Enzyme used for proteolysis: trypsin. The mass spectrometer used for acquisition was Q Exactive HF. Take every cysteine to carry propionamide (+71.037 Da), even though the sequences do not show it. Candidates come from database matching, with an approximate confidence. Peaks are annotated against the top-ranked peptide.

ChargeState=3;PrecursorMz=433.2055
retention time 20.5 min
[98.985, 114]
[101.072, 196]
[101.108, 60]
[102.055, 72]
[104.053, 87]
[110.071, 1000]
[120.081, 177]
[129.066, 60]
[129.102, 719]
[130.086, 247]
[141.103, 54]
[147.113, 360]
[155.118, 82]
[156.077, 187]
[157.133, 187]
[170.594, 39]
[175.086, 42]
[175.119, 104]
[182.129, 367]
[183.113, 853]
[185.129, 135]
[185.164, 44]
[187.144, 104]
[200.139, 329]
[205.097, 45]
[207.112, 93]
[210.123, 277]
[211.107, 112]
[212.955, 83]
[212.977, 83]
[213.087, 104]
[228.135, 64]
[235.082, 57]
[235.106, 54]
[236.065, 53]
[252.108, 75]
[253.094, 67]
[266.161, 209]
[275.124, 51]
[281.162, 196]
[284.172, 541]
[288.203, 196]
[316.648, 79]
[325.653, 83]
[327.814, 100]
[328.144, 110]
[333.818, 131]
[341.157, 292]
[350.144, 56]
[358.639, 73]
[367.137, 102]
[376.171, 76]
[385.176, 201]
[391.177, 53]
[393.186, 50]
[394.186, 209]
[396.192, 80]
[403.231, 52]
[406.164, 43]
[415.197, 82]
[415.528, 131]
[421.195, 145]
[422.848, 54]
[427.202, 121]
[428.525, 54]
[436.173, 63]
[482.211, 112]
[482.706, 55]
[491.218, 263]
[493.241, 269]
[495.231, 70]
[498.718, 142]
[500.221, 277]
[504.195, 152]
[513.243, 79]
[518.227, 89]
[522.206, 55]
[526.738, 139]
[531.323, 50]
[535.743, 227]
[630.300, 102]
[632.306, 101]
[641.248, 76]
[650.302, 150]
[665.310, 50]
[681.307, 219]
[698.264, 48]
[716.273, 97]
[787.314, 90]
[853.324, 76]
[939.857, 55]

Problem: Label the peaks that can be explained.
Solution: 147.113 (y1 +K), 284.172 (y2 +H), 513.243 (y4 +ND), 650.302 (y5 +H), 325.653 (y5^2), 394.186 (y6^2 +H), 500.221 (y8^2 +PD), 333.818 (y8^3), 535.743 (y9^2 +A), 228.135 (b2 +QV), 393.186 (b7^2), 129.102 (y1-H2O), 130.086 (y1-NH3), 266.161 (y2-H2O), 495.231 (y4-H2O), 316.648 (y5-H2O^2), 385.176 (y6-H2O^2), 491.218 (y8-H2O^2), 526.738 (y9-H2O^2), 210.123 (b2-H2O), 211.107 (b2-NH3), 281.162 (b3-H2O), 493.241 (b5-H2O), 630.300 (b6-H2O), 498.718 (b9-H2O^2), 101.072 (a1), 200.139 (a2), 427.202 (precursor-H2O^3), 213.087 (int(PD)), 252.108 (int(HN)), 253.094 (int(DH)), 275.124 (int(HH)), 350.144 (int(PDH)), 367.137 (int(HND)), 504.195 (int(DHHN)), 716.273 (int(PDHHND)), 101.108 (immonium K), 110.071 (immonium H)

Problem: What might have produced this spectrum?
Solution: QVAPDHHNDHK - firm, 99%